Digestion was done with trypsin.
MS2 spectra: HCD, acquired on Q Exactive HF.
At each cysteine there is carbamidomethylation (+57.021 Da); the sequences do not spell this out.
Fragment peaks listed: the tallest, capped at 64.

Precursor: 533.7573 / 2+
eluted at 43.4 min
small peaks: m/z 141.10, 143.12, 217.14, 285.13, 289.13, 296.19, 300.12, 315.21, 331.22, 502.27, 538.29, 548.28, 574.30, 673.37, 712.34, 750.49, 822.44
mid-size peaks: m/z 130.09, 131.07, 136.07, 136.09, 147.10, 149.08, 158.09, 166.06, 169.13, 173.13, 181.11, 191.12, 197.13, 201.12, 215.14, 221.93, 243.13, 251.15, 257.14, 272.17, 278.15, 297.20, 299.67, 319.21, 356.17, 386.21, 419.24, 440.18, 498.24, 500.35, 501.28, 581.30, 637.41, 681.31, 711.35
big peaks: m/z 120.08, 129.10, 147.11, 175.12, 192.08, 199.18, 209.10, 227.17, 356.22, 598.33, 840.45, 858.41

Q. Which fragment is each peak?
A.
175.12: y1 +R
419.24: y3 +IM
548.28: y4 +E
711.35: y5 +Y
858.41: y6 +F
498.24: y7^2 +H
209.10: b2 +AH
356.17: b3 +F
158.09: y1-17
289.13: y2-17
181.11: a2
440.18: internal-FYE
120.08: imm F
136.07: imm Y

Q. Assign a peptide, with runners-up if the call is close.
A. AHFYEIMR
Reliability: 99%
Apparently also in the isolation window: LLEIPPQTR [z=2] - b2 227.17, b3 356.22, y4 501.28, y5 598.33, y7 840.45